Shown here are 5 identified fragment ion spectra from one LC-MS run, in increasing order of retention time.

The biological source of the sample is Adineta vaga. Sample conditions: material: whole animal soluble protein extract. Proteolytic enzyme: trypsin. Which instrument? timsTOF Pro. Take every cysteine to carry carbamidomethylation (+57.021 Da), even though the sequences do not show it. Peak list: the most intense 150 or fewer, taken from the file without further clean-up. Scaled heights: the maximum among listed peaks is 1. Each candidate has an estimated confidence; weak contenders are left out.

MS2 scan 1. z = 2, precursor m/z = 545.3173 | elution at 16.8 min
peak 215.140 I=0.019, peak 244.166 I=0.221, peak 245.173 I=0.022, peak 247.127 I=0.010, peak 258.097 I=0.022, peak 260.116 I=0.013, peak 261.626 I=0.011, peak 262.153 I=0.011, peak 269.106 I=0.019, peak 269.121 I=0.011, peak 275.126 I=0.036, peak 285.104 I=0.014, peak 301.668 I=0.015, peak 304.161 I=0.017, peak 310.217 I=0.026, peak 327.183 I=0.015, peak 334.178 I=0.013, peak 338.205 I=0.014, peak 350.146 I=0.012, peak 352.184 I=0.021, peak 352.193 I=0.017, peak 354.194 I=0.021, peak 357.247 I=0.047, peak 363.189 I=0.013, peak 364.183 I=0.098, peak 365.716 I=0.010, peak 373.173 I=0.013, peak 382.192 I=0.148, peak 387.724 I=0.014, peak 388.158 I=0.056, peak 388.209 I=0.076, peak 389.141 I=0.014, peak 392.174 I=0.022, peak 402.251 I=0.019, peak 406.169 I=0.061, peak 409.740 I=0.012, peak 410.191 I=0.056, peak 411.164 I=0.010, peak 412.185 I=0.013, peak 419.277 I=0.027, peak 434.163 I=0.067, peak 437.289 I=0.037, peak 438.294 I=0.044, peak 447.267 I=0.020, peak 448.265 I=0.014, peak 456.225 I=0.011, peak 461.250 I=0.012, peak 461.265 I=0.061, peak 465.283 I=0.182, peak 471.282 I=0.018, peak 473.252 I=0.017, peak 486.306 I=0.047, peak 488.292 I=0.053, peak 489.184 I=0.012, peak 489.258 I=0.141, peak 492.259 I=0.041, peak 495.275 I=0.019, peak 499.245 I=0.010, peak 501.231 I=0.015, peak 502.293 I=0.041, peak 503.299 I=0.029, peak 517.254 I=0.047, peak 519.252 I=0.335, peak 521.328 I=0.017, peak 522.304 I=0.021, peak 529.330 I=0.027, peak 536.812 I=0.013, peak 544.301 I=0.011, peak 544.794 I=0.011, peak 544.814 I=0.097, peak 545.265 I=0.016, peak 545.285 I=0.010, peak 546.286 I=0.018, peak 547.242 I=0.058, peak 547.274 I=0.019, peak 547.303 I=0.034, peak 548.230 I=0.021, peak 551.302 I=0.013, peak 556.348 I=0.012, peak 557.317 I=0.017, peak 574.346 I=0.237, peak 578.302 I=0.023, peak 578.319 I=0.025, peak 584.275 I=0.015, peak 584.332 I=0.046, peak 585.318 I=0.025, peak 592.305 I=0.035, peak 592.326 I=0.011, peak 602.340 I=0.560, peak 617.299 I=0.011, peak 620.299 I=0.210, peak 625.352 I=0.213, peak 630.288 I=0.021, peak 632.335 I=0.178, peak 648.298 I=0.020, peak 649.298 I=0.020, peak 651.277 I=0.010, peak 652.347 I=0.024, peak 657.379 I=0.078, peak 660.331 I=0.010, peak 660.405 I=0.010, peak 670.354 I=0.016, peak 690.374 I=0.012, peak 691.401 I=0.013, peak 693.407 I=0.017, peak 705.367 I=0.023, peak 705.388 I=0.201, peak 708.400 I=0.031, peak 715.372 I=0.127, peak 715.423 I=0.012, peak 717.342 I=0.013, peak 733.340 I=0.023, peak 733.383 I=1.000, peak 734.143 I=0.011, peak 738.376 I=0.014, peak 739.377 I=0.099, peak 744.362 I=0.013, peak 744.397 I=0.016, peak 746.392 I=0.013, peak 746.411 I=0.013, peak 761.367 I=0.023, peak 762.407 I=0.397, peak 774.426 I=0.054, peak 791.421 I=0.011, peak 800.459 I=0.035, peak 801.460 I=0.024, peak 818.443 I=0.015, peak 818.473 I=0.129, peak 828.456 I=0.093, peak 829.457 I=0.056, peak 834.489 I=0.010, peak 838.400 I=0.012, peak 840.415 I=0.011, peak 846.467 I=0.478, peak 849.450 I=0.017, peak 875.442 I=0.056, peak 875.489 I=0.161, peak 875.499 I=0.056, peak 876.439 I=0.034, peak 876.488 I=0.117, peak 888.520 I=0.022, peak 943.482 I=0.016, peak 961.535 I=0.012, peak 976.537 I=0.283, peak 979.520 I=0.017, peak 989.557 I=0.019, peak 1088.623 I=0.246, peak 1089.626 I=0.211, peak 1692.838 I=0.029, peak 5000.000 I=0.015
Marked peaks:
y2 +PK: 244.17
y3 +I: 357.25
y4 +M: 488.29
y5 +H: 625.35
y6 +H: 762.41
y7 +I: 875.49
y8 +T: 976.54
b2 +IT: 215.14
b4 +IH: 465.28
b5 +H: 602.34
b6 +M: 733.38
b7 +I: 846.47
b3-H2O: 310.22
b4-H2O: 447.27
b5-H2O: 584.33
b6-H2O: 715.37
b7-H2O: 828.46
a4: 437.29
a5: 574.35
a6: 705.39
a7: 818.47
parent-NH3^2: 536.81
parent: 1089.63
internal HM: 269.11
internal HH: 275.13
internal HMI: 382.19
internal IHH: 388.21
internal HHM: 406.17
internal TIHH: 489.26
internal IHHM: 519.25
b7-H2O iso1: 829.46
y7 iso1: 876.49
Proposed peptide: ITIHHMIPK
Confidence in the match: near certain, 99%
Lower-ranked matches: none
Modified residues: none
Theoretical neutral mass: 1088.6165 Da
Neutral mass: 1088.620 Da

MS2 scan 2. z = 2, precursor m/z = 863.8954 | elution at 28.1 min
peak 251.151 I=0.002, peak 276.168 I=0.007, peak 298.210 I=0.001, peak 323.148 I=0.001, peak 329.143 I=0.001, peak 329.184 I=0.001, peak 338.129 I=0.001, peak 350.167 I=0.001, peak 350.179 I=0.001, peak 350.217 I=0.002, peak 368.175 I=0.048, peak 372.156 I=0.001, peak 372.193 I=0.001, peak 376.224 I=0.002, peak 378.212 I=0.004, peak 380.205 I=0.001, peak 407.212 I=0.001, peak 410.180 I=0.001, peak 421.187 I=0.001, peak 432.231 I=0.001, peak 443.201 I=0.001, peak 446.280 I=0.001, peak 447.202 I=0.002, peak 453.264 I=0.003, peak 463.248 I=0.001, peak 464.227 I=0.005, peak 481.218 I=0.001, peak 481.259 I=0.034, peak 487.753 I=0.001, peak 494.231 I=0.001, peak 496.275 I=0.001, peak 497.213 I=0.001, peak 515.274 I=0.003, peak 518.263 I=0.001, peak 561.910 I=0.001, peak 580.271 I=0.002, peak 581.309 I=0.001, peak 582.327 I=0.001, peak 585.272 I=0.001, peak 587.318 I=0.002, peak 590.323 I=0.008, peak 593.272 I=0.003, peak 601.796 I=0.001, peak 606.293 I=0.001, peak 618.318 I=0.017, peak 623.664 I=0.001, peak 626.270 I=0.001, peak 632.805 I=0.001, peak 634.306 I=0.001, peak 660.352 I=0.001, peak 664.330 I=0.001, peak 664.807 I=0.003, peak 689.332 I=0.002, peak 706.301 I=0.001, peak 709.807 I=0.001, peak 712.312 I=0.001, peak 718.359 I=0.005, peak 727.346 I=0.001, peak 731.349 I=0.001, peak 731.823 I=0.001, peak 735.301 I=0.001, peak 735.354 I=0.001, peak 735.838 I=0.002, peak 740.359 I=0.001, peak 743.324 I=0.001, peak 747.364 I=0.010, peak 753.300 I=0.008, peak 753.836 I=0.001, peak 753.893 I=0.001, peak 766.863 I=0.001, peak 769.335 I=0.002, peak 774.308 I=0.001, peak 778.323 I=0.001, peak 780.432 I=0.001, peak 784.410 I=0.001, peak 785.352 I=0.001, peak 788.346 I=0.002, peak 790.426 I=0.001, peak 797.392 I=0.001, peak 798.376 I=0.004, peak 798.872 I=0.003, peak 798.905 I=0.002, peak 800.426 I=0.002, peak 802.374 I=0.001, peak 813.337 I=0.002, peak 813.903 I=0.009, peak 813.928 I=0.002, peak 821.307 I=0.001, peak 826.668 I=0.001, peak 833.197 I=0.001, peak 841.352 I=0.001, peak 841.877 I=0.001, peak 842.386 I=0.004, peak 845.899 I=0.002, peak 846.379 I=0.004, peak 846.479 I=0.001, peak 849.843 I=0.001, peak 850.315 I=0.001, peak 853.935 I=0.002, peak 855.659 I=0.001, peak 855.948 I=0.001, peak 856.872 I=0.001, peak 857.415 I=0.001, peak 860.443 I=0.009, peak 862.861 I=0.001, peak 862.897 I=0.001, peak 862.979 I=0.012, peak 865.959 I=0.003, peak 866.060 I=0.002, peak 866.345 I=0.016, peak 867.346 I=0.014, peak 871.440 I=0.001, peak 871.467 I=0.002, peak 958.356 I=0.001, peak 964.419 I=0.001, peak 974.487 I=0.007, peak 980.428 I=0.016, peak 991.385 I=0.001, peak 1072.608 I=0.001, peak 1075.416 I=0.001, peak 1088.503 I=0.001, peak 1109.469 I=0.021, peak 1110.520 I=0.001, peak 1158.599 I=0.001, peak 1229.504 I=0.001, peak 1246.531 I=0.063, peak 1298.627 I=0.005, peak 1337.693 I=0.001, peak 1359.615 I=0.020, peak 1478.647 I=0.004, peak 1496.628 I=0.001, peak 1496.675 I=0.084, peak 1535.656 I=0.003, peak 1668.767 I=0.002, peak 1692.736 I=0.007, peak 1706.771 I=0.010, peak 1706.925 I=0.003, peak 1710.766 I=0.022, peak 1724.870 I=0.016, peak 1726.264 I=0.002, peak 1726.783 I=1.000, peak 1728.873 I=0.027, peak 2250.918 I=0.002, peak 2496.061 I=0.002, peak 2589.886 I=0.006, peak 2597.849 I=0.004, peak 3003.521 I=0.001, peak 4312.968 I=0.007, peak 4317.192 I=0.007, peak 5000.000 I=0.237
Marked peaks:
y2 +TR: 276.17
y4 +GM: 464.23
y5 +E: 593.27
y6 +C: 753.30
y8 +LN: 980.43
y9 +E: 1109.47
y10 +H: 1246.53
y11 +I: 1359.62
y12 +H: 1496.68
y13^2 +V: 798.38
b3 +MVH: 368.18
b4 +I: 481.26
b5 +H: 618.32
b6 +E: 747.36
b7 +L: 860.44
b8 +N: 974.49
y4-NH3: 447.20
y7-NH3: 850.32
y10-NH3: 1229.50
b3-H2O: 350.17
b4-H2O: 463.25
b13-NH3: 1535.66
a4: 453.26
a5: 590.32
parent: 1726.78
y13^2 iso1: 798.87
Proposed peptide: MVHIHELNCEGMTR
Confidence in the match: very likely, 90%
Lower-ranked matches: none
Modified residues: only the fixed ones
Theoretical neutral mass: 1725.7749 Da
Neutral mass: 1725.776 Da

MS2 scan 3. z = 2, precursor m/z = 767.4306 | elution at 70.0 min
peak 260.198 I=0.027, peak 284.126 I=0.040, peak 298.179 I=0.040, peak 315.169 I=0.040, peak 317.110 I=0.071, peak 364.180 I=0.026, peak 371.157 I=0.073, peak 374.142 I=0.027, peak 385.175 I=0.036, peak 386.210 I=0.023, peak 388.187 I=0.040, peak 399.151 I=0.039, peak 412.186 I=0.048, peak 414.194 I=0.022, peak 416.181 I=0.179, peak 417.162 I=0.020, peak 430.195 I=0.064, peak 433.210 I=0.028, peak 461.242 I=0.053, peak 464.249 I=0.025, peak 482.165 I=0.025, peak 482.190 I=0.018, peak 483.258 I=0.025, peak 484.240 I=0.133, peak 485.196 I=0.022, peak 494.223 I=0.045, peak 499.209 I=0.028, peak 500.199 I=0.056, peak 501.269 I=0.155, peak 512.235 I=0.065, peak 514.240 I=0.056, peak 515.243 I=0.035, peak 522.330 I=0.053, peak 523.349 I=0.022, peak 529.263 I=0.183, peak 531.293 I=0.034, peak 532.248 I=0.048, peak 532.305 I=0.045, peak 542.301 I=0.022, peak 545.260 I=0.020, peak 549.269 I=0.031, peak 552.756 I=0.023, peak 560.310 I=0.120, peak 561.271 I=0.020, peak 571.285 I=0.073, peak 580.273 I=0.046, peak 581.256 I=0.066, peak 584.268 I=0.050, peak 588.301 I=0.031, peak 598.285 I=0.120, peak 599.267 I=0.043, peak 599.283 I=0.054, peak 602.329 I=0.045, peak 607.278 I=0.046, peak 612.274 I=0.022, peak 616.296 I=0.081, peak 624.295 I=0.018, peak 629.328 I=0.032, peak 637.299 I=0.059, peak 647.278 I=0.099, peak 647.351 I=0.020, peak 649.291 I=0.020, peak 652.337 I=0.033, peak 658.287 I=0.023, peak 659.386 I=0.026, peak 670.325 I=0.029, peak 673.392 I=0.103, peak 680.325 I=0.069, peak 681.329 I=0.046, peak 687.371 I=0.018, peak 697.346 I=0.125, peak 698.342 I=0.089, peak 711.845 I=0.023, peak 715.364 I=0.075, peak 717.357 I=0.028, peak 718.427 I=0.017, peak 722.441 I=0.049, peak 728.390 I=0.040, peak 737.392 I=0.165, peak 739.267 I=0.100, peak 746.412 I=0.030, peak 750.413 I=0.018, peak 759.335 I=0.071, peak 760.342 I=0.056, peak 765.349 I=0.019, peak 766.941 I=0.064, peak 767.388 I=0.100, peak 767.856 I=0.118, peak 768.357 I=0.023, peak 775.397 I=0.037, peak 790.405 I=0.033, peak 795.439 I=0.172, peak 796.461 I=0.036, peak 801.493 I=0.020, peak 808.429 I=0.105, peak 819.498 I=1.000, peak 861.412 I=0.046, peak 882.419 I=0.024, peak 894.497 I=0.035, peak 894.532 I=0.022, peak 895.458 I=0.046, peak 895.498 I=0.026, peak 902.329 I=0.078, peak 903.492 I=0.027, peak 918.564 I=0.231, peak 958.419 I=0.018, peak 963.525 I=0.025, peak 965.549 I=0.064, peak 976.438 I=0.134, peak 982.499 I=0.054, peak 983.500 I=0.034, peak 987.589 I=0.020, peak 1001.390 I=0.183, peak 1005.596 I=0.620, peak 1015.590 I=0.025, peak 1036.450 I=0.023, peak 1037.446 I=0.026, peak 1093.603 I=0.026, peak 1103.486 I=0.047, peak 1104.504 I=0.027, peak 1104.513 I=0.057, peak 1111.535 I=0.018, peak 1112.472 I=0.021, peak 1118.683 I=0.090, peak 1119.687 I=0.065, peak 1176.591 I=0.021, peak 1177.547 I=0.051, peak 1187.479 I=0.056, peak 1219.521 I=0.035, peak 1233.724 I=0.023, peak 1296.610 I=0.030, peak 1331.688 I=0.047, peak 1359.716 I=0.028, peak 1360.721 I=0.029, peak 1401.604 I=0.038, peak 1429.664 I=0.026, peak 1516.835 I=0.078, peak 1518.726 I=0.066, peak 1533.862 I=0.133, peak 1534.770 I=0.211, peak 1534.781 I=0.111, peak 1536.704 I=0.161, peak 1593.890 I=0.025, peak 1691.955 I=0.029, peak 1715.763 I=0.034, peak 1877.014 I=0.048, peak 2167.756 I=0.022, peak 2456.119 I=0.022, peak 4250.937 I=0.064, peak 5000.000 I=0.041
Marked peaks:
y2 +IK: 260.20
y4 +YV: 522.33
y6 +SL: 722.44
y7 +P: 819.50
y8 +V: 918.56
y9 +S: 1005.60
y10 +I: 1118.68
b4: 416.18
b5 +I: 529.26
b6 +S: 616.30
b7 +V: 715.36
y7-H2O: 801.49
y9-H2O: 987.59
b3-H2O: 284.13
b4-NH3: 399.15
b5-NH3: 512.24
b6-H2O: 598.29
b6-NH3: 599.27
b7-H2O: 697.35
b9-NH3: 882.42
a5: 501.27
a6: 588.30
a7: 687.37
parent: 1533.86
internal PSL: 298.18
internal NIS: 315.17
internal SDN: 317.11
internal SDNI: 430.20
internal PSLY: 461.24
internal PSLYV: 560.31
internal PSLYVI: 673.39
b6-H2O iso1: 599.28
y10 iso1: 1119.69
Proposed peptide: VSDNISVPSLYVIK
Confidence in the match: near certain, 99%
Lower-ranked matches: none
Modified residues: none
Theoretical neutral mass: 1532.8450 Da
Neutral mass: 1532.847 Da

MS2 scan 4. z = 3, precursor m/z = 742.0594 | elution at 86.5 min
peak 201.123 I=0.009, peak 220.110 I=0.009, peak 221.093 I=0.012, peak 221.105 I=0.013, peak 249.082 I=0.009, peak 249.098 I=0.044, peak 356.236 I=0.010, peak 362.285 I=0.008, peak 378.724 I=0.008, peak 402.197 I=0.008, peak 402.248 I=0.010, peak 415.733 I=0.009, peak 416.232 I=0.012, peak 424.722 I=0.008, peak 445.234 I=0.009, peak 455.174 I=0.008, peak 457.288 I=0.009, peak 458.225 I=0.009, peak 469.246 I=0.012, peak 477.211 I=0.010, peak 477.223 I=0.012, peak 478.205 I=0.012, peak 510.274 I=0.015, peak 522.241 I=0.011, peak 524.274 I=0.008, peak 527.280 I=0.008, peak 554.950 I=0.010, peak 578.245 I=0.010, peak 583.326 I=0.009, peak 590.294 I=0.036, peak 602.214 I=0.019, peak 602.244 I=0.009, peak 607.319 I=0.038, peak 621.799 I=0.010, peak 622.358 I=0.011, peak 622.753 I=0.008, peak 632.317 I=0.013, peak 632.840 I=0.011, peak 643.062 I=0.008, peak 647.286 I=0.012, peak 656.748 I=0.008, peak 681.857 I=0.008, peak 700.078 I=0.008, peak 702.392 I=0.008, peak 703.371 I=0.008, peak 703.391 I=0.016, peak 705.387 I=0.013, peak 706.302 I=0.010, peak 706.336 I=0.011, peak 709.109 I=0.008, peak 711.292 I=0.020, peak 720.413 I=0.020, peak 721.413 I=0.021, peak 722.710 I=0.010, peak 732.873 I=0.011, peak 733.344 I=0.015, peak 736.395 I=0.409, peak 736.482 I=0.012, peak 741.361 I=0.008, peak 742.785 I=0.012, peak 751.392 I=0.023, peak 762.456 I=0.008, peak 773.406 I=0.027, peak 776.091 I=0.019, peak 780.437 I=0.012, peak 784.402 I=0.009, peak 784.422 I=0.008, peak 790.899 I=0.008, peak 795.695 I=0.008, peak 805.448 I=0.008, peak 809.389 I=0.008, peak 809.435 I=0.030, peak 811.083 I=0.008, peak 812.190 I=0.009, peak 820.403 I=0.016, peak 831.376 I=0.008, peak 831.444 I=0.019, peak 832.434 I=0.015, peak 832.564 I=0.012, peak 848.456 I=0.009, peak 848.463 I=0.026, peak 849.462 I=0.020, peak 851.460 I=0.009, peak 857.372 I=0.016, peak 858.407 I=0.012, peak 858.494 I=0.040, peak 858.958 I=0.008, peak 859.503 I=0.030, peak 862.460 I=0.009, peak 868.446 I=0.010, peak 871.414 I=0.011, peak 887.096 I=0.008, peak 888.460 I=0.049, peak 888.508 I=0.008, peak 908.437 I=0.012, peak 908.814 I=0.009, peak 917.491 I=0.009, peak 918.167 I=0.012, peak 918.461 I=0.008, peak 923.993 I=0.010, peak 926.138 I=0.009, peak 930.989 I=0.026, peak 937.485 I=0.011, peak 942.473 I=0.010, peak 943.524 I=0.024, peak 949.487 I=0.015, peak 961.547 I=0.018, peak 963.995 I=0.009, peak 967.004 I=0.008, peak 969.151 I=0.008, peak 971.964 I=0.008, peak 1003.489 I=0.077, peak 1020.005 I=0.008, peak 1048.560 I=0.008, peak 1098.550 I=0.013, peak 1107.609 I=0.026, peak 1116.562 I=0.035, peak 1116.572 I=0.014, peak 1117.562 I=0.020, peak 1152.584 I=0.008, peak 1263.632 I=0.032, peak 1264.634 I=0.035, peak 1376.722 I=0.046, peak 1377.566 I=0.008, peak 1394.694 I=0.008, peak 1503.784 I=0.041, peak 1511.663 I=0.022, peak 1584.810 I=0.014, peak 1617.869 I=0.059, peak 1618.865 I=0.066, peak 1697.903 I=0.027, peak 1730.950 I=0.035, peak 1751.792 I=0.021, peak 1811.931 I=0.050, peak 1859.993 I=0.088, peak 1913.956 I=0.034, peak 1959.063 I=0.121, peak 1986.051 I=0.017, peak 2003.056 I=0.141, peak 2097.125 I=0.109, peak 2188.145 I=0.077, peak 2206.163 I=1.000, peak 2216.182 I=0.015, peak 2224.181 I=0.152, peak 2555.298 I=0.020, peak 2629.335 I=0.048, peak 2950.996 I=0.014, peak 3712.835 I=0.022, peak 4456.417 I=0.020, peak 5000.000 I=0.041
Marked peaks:
y5: 622.36
y6 +E: 751.39
y7 +H: 888.46
y8 +D: 1003.49
y9 +I: 1116.57
y10 +F: 1263.63
y10^2: 632.32
y11 +I: 1376.72
y13 +LQ: 1617.87
y13^2: 809.44
y14 +L: 1730.95
y15 +E: 1859.99
y16 +V: 1959.06
y17^2 +H: 1048.56
b5: 607.32
b6 +L: 720.41
b7 +Q: 848.46
b8 +I: 961.55
y9-H2O: 1098.55
b2-NH3: 249.10
b4-NH3: 477.21
b5-NH3: 590.29
b6-H2O: 702.39
b6-NH3: 703.37
b7-NH3: 831.44
b7-H2O^2: 415.73
b8-H2O: 943.52
b13-H2O: 1584.81
b14-H2O: 1697.90
b15-H2O: 1811.93
b16-NH3: 1913.96
parent-NH3^3: 736.40
parent: 2224.18
internal ELNT: 458.23
b7 iso1: 849.46
y10 iso1: 1264.63
y13 iso1: 1618.87
Proposed peptide: QHVELLQIFIDHELNTFK
Confidence in the match: very likely, 90%
Lower-ranked matches: none
Modified residues: none
Theoretical neutral mass: 2223.1688 Da
Neutral mass: 2223.156 Da

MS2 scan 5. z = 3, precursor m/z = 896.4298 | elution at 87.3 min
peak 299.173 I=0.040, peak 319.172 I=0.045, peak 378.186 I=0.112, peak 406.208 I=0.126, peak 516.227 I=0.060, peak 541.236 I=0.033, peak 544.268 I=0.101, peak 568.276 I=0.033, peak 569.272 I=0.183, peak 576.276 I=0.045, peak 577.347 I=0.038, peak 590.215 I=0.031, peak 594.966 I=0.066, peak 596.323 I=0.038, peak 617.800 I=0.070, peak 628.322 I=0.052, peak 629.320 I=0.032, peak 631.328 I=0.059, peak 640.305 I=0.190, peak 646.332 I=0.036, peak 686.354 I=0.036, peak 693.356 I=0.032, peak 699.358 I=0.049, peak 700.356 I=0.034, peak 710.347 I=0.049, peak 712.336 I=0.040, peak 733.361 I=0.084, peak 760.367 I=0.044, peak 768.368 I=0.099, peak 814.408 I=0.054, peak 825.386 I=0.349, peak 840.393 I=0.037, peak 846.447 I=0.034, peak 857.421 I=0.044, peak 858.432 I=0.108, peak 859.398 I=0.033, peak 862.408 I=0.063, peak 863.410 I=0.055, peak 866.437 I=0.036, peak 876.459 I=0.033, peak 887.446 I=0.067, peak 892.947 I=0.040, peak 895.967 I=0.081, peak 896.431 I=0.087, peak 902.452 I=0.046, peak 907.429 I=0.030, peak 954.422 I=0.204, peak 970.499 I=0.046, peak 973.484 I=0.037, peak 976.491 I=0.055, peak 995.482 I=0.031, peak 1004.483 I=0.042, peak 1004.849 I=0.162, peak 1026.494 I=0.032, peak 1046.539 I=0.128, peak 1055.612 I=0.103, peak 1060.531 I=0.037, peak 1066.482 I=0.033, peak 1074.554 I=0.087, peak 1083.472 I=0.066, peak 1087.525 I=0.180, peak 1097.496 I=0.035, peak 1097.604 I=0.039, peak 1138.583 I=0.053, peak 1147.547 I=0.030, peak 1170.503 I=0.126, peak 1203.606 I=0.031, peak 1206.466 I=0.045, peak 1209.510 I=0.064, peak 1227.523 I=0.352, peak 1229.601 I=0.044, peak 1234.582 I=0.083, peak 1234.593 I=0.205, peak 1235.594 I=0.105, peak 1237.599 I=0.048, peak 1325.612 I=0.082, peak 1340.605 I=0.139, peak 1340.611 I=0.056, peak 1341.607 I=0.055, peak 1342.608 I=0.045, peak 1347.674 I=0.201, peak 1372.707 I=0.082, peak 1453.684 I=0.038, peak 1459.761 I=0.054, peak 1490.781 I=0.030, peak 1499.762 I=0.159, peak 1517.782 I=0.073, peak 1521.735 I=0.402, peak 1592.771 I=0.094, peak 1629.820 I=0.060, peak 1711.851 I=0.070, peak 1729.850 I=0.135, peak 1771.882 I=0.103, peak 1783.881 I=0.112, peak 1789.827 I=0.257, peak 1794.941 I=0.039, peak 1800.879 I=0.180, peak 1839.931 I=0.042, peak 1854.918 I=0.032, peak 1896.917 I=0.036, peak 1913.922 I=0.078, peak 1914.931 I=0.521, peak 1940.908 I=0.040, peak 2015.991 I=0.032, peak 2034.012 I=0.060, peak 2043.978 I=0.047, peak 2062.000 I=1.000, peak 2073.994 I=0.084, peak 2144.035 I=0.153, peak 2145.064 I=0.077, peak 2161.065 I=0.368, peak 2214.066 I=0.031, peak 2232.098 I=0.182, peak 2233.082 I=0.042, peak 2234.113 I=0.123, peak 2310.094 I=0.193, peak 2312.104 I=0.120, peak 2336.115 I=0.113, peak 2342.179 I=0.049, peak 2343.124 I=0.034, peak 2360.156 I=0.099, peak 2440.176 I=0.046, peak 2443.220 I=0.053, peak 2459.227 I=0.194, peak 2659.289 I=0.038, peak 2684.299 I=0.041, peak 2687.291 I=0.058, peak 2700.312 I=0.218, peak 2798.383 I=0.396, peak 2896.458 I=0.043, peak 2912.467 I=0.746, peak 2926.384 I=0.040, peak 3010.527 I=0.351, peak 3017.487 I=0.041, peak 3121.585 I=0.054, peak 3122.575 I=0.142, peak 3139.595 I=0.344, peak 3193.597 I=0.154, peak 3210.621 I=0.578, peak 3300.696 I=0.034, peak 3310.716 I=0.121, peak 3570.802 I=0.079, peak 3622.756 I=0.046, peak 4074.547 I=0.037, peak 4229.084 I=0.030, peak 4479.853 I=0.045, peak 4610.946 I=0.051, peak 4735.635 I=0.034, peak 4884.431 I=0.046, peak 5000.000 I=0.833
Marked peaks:
y3 +GSR: 319.17
y4 +S: 406.21
y5 +Y: 569.27
y6 +A: 640.31
y7 +Q: 768.37
y8 +G: 825.39
y9 +E: 954.42
y10 +E: 1083.47
y11 +S: 1170.50
y12 +G: 1227.52
y13 +I: 1340.61
y14 +I: 1453.68
y22: 2310.09
b3 +MVF: 378.19
b6 +PGV: 631.33
b7 +E: 760.37
b9 +VN: 973.48
b10 +N: 1087.53
b11 +F: 1234.59
b12 +I: 1347.67
b14 +IG: 1517.78
y12-H2O: 1209.51
b14-H2O: 1499.76
parent^3: 896.43
parent: 2687.29
b11 iso1: 1235.59
y13 iso1: 1341.61
y13 iso2: 1342.61
Proposed peptide: MVFPGVEVNNFIIGSEEGQAYSGSR
Confidence in the match: near certain, 99%
Lower-ranked matches: none
Modified residues: none
Theoretical neutral mass: 2686.2697 Da
Neutral mass: 2686.268 Da